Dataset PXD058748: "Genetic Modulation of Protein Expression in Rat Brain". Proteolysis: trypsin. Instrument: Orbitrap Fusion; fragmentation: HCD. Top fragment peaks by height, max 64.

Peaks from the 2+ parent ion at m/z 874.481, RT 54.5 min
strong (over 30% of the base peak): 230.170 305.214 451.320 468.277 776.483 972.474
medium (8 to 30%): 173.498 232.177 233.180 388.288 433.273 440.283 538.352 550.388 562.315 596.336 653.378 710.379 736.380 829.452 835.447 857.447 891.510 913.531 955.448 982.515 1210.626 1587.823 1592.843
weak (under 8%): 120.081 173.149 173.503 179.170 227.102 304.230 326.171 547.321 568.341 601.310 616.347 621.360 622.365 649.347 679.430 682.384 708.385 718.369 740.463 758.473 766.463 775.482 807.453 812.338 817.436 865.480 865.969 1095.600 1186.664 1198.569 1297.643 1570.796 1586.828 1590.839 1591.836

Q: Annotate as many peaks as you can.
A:
| m/z | ion |
|---|---|
| 451.320 | y(1) +K[TMTpro] |
| 550.388 | y(2) +V |
| 679.430 | y(3) +E |
| 776.483 | y(4) +P |
| 891.510 | y(5) +D |
| 468.277 | b(1) +[TMTpro]-Y |
| 596.336 | b(2) +Q |
| 710.379 | b(3) +N |
| 857.447 | b(4) +F |
| 972.474 | b(5) +D |
| 1198.569 | b(7) +PE |
| 1297.643 | b(8) +V |
| 758.473 | y(4)-H2O |
| 955.448 | b(5)-NH3 |
| 440.283 | a(1) |
| 568.341 | a(2) |
| 682.384 | a(3) |
| 829.452 | a(4) |
| 865.480 | p-H2O(2+) |
| 865.969 | p-NH3(2+) |
| 227.102 | PE internal |
| 326.171 | PEV internal |
| 120.081 | immonium F |
| 305.214 | tag ion |

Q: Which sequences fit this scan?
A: [TMTpro]-YQNFDPEVK[TMTpro], almost certain, 99%

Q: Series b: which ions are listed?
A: b1, b2, b3, b4, b5, b7 and b8.

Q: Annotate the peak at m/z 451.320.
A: The m/z 451.320 peak is y(1), meaning the last residue (K), charge 1+.

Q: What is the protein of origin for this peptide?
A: Prothrombin (F2, P18292), residues 250 to 258.

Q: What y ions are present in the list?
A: y1, y2, y3, y4 and y5.